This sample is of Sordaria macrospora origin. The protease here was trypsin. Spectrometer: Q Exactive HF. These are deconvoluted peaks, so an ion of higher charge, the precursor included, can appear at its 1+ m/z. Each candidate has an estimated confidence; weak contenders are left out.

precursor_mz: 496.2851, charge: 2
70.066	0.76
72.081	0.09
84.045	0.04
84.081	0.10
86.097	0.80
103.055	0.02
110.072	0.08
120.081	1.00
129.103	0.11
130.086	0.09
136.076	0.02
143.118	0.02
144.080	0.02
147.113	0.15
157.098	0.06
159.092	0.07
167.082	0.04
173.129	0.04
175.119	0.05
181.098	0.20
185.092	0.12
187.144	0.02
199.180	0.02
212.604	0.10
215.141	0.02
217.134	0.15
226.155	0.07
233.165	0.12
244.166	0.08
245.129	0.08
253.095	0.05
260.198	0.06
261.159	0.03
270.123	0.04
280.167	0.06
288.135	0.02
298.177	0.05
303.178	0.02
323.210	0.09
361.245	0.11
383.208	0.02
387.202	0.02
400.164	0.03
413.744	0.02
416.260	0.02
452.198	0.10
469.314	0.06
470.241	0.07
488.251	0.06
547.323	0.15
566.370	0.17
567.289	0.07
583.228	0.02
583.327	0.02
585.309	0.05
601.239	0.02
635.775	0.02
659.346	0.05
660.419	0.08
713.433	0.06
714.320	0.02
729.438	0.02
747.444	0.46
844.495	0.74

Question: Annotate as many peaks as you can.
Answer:
Imm-P 70.066
Imm-K-NH3 84.081
Imm-L/I 86.097
Imm-F 120.081
y1-H2O 129.103
y1-NH3 130.086
y1 147.113
internal PS-CO 157.098
Imm-W 159.092
internal PS-H2O 167.082
internal PS 185.092
internal TI-CO 187.144
internal TI 215.141
a2 217.134
b2 245.129
y2 260.198
internal WT-H2O 270.123
internal PSI-H2O 280.167
internal WT 288.135
internal PSI 298.177
y3 361.245
internal SIW 387.202
y7-H2O^2+ 413.744
internal SIWT 488.251
y4 547.323
internal PSIWT 585.309
y5 660.419
y6-H2O 729.438
y6 747.444
y7 844.495

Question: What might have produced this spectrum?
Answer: FPSIWTIK (prob. 0.99)

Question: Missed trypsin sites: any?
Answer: There are none.

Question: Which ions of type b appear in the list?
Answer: b2.

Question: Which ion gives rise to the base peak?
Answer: The annotation at m/z 120.081 is Imm-F, which stands for the immonium ion of phenylalanine.